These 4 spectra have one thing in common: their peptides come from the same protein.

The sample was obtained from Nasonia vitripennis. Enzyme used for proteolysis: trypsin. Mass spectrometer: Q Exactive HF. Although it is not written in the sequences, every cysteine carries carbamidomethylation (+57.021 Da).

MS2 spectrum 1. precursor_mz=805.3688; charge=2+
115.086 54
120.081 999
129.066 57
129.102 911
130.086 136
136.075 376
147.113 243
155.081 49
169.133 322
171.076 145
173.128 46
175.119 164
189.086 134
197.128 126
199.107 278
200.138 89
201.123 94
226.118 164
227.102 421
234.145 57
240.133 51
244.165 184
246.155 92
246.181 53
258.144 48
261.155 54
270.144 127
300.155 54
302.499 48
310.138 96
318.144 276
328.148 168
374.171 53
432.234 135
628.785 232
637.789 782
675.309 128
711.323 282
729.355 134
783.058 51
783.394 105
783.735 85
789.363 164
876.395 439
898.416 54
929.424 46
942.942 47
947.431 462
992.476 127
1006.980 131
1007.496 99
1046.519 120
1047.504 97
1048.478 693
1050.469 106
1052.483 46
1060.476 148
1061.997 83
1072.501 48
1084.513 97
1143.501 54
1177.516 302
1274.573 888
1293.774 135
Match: STFPETASNNEWAR
Confidence in the match: very high
Not ruled out: none found
Identified fragments: {"y1 +R": 175.119, "y2 +A": 246.155, "y3 +W": 432.234, "y6 +NNE": 789.363, "y7 +S": 876.395, "y8 +A": 947.431, "y9 +T": 1048.478, "y10 +E": 1177.516, "y11 +P": 1274.573, "y11^2": 637.789, "y12^2 +F": 711.323, "b2 +ST": 189.086, "y8-H2O": 929.424, "y11-H2O^2": 628.785, "b2-H2O": 171.076, "b3-H2O": 318.144, "PE-CO internal": 199.107, "PE internal": 227.102, "PET-H2O internal": 310.138, "PET internal": 328.148, "FPE internal": 374.171, "immonium F": 120.081}

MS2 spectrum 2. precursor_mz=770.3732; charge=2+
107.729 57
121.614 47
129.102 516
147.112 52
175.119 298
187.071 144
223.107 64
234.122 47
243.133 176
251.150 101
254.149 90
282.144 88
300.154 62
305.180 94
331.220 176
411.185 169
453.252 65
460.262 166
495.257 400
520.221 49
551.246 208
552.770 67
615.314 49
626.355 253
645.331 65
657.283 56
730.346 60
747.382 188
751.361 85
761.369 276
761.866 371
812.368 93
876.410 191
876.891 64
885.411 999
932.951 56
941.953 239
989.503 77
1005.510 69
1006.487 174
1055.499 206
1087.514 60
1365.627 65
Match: SYGKDLESAEERR
Confidence in the match: very high
Not ruled out: none found
Identified fragments: {"y1 +R": 175.119, "y2 +R": 331.220, "y3 +E": 460.262, "y6 +SAE": 747.382, "y7 +E": 876.410, "y8 +L": 989.503, "y8^2": 495.257, "y9^2 +D": 552.770, "y11^2 +GK": 645.331, "b5": 551.246, "b12": 1365.627, "y6-NH3": 730.346, "y9-NH3": 1087.514, "a2": 223.107, "prec-H2O^2": 761.369, "prec-NH3^2": 761.866}

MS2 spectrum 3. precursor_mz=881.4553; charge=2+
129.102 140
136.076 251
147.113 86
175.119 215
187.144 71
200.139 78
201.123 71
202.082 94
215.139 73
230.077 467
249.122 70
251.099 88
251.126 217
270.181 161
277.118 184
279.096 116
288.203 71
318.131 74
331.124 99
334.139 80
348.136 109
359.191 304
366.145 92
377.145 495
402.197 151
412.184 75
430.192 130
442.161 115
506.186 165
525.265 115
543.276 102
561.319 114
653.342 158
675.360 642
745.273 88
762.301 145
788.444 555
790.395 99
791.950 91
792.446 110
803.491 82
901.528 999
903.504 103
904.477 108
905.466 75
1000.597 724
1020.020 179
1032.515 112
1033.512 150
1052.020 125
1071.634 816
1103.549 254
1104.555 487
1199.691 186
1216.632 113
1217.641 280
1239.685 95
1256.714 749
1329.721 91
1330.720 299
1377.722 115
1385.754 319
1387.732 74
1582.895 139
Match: NDFEGQAVLINCLLR
Confidence in the match: very high
Not ruled out: none found
Identified fragments: {"y1 +R": 175.119, "y2 +L": 288.203, "y4 +CL": 561.319, "y5 +N": 675.360, "y6 +I": 788.444, "y7 +L": 901.528, "y8 +V": 1000.597, "y9 +A": 1071.634, "y10 +Q": 1199.691, "y11 +G": 1256.714, "y12 +E": 1385.754, "b2 +ND": 230.077, "b3 +F": 377.145, "b4 +E": 506.186, "b7 +GQA": 762.301, "y11-NH3": 1239.685, "b7-NH3": 745.273, "a2": 202.082, "FE-CO internal": 249.122, "FE internal": 277.118, "FEG internal": 334.139}
Probably co-isolated: TGDGVLIAEIDLNLCR [z=2] - b4 331.124, b5 430.192, b6 543.276, y8 1032.515, y9 1103.549, y10 1216.632, y11 1329.721

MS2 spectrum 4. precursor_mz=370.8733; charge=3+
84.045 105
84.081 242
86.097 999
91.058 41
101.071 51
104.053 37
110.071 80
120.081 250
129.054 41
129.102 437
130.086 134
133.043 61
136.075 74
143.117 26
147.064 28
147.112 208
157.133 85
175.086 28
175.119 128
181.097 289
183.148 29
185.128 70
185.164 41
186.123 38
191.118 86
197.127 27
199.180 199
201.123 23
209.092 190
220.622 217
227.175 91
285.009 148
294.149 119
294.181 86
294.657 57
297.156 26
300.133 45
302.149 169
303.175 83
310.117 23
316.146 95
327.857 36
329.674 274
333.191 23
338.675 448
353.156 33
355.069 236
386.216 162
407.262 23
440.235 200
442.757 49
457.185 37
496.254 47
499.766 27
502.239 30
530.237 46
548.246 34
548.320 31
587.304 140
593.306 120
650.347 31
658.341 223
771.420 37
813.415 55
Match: EPLLAFHQR
Confidence in the match: very high
Not ruled out: none found
Identified fragments: {"y1 +R": 175.119, "y2 +Q": 303.175, "y3 +H": 440.235, "y3^2": 220.622, "y4 +F": 587.304, "y5 +A": 658.341, "y5^2": 329.674, "y6 +L": 771.420, "y6^2": 386.216, "y7^2 +L": 442.757, "y8^3 +P": 327.857, "b2-H2O": 209.092, "LA-CO internal": 157.133, "LA internal": 185.128, "LL-CO internal": 199.180, "LL internal": 227.175, "immonium E-H2O": 84.045, "immonium L/I": 86.097, "immonium Q": 101.071, "immonium H": 110.071, "immonium F": 120.081}

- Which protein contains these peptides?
  PCI domain-containing protein (100114055, A0A7M7G7B9).

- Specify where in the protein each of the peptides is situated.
  NDFEGQAVLINCLLR (205-219), STFPETASNNEWAR (237-250), EPLLAFHQR (434-442), SYGKDLESAEERR (463-475).

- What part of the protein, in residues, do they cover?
  Covered: 51 of 497 residues = 10%.